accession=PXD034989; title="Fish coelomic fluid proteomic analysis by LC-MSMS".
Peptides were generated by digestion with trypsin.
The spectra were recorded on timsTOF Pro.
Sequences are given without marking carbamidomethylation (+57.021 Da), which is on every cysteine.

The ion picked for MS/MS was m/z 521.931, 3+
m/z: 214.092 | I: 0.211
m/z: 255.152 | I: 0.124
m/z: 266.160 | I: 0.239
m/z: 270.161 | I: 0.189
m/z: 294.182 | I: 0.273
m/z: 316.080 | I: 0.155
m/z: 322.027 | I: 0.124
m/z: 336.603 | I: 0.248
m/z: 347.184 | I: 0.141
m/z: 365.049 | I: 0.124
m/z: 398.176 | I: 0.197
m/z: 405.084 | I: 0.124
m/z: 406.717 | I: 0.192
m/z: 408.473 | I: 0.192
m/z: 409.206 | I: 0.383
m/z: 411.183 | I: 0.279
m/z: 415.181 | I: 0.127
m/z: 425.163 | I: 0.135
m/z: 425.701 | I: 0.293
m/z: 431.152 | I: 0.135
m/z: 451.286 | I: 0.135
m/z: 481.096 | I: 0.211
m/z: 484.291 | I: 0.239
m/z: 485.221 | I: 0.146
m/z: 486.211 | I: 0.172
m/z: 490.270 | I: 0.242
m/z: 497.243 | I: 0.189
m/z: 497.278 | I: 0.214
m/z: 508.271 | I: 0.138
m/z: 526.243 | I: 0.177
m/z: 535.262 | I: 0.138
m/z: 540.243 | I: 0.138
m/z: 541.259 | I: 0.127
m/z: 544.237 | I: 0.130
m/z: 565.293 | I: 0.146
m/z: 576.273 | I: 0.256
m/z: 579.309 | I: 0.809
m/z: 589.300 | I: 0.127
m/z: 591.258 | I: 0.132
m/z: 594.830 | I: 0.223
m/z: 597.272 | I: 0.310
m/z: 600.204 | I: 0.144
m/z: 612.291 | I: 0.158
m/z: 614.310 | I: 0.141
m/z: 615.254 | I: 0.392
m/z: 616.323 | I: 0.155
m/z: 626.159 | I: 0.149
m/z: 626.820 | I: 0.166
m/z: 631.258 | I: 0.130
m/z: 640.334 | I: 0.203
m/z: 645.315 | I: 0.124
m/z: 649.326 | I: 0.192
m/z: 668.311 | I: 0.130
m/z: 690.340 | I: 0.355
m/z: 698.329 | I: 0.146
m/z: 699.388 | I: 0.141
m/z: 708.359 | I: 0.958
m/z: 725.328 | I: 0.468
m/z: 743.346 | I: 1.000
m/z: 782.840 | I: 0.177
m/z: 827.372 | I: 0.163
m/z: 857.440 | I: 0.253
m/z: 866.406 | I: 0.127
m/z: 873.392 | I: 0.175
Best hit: KHYNAELEAVDFK, probability 0.99
Theoretical neutral mass: 1562.7729 Da | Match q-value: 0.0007 | Observed mass: 1562.771 Da
Peak annotations:
y2 294.182
y3 409.206
y4 508.271
y5 579.309
y6 708.359
b2 266.160
b5 614.310
b6 743.346
y4-H2O 490.270
y6-H2O 690.340
b4-NH3 526.243
b5-NH3 597.272
b6-H2O 725.328
int(EAVD) 415.181
int(HYNA) 486.211